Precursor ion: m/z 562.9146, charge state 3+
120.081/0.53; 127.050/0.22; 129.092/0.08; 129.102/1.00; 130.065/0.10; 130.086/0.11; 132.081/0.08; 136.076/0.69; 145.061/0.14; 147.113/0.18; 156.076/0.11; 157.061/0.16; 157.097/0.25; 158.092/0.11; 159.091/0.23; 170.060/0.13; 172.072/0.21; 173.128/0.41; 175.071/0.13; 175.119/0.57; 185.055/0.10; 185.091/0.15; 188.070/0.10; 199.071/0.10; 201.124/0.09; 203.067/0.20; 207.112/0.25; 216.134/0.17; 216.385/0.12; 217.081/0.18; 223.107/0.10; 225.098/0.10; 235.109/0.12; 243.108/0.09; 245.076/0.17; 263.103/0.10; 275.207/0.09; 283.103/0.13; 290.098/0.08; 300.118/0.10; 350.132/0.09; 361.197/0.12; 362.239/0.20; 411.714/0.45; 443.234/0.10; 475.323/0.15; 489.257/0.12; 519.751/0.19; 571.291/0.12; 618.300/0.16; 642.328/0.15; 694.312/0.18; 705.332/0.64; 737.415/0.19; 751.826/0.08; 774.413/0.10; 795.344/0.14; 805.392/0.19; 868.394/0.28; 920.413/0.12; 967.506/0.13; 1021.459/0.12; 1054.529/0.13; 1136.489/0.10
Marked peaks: 136.076 [Y immonium] | 175.119 [y1] | 120.081 [F immonium] | 411.714 [y6^2] | 157.097 [a2] | 805.392 [y6-17] | 519.751 [y8^2] | 694.312 [y11^2] | 185.091 [b2] | 642.328 [y5-17] | 795.344 [y13^2] | 571.291 [y4-17] | 1021.459 [y8-17] | 920.413 [y7-17] | 158.092 [y1-17] | 1136.489 [y9-17] | 443.234 [y3-17] | 300.118 [b3] | 350.132 [DSF internal] | 290.098 [SDS internal] | 751.826 [y12^2]
Interpretation: PSDSFDTDYAQRER (confidence 90%)
Formula: C70H103N21O28
Calculated monoisotopic mass: 1685.7281 Da
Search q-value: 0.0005
Measured neutral mass: 1685.722 Da
Probably mixed in: GSDEGNASTEFDISKK, charge 3, m/z 562.26; its peaks: 145.061 [b2] | 147.113 [y1] | 275.207 [y2] | 362.239 [y3] | 475.323 [y4] | 737.415 [y6] | 967.506 [y8]

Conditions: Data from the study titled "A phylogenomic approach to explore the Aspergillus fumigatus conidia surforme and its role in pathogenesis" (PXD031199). Sample conditions: material: conidial surface peptides (trypsin shaving); medium: potato dextrose agar. Proteins were subjected to digestion with trypsin. The spectra were recorded on Q Exactive HF.